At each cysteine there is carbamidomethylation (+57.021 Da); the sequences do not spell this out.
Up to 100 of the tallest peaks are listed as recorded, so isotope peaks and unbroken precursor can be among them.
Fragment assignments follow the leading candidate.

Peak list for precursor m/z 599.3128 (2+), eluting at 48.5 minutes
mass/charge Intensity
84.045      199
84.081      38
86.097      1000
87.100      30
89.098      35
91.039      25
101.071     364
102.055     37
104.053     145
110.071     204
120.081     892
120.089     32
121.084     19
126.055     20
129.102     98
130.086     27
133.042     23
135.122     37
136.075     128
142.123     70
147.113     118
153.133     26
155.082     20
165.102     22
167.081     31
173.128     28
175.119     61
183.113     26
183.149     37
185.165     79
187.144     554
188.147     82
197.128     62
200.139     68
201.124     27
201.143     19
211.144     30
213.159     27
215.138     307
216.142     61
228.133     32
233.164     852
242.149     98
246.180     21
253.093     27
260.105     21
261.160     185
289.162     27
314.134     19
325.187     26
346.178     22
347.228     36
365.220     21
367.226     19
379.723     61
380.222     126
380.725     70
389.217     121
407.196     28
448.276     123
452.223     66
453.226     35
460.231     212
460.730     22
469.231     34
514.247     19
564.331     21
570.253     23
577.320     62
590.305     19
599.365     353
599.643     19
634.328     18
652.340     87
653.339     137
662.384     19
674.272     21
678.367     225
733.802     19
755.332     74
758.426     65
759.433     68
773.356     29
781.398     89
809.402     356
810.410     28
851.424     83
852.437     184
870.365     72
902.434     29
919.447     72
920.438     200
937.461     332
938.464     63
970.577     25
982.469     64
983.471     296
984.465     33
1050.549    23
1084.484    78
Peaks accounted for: immonium L/I at 86.097, immonium F at 120.081, a2 at 233.164, immonium Q at 101.071, y7 at 809.402, y8 at 937.461, y6 at 678.367, y8-H2O++ at 460.231, y8-NH3 at 920.438, immonium E-H2O at 84.045, b2 at 261.160, immonium M at 104.053, y4 at 448.276, b3 at 389.217, y1 at 147.113, y1-H2O at 129.102, internal LQ at 242.149, y8-H2O at 919.447, y8 isotope at 938.464, y5 at 577.320, immonium K-NH3 at 84.081, immonium E at 102.055, y3 at 347.228, y8++ at 469.231, immonium L/I isotope at 87.100, internal TV-CO at 173.128, y7 isotope at 810.410, y1-NH3 at 130.086, internal TV at 201.124, y5++ at 289.162, internal TV-H2O at 183.113, y9 at 1050.549, y8-H2O++ isotope at 460.730, y2 at 246.180, internal QM at 260.105, prec-H2O++ at 590.305, immonium F isotope at 121.084
Best hit: FLQMTETTVK (prob. 99%)
Modified residues: none | Cleavages seen: 9 of 9 | Protein's organism: Homo sapiens | Precursor neutral mass: 1196.611 Da

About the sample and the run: The sample material stems from Homo sapiens. For these spectra the fragmentation method was HCD.